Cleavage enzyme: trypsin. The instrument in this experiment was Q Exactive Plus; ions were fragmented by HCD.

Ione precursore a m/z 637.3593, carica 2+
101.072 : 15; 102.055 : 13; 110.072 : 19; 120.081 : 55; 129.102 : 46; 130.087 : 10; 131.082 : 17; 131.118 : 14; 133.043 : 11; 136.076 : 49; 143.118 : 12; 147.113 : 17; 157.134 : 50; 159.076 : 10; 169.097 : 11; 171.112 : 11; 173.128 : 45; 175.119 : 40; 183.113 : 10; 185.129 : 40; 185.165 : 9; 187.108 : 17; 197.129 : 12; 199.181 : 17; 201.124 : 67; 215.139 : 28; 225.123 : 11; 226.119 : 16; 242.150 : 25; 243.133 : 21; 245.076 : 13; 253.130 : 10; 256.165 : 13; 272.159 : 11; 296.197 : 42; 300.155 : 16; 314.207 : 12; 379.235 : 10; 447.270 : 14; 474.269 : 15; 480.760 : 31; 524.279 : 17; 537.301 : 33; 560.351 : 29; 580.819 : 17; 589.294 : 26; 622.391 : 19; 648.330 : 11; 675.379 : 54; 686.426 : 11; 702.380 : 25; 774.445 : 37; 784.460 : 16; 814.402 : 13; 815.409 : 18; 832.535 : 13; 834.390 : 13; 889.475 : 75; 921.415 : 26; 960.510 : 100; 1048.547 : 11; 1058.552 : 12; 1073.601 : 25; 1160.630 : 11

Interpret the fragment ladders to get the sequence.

Precursor record: m/z 637.3593 | charge 2+ | neutral mass 1272.704 Da.

y series (read from the C-terminus; start 19.018, water plus a proton):
y1 175.119: +156.101 = R
y 447.270: +272.151 = an unread stretch
y 560.351: +113.081 = L/I
y 675.379: +115.028 = D
y 774.445: +99.066 = V
y 889.475: +115.030 = D
y 960.510: +71.035 = A
y 1073.601: +113.091 = L/I
y 1160.630: +87.029 = S
End of the y ladder to MH+: 113.08 = L/I

b ladder as read from the N-terminus, with a proton (1.007) as the base:
b2 201.124: +200.117 = a gap (could be L/I + S, or T + V, in either order)
b3 314.207: +113.083 = L/I

Reading, N- to C-terminus: LSLADVDL(272.151 Da)R (unresolved stretches are given as masses). I and L are not distinguished.

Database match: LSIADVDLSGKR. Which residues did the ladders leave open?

The gap of 272.151 is SGK, calculated 272.148.
Total: 1272.704 Da calculated, 1272.704 Da from the precursor.

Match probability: 99%
Peak annotations:
157.134,internal-IA-CO
173.128,a2+
175.119,y1+
183.113,b2-H2O+
185.129,internal-IA
201.124,b2+
272.159,internal-SIA
296.197,b3-H2O+
300.155,internal-IAD
314.207,b3+
447.270,y4+
480.760,y9++
537.301,y10++
560.351,y5+
580.819,y11++
675.379,y6+
774.445,y7+
889.475,y8+
960.510,y9+
1073.601,y10+
1160.630,y11+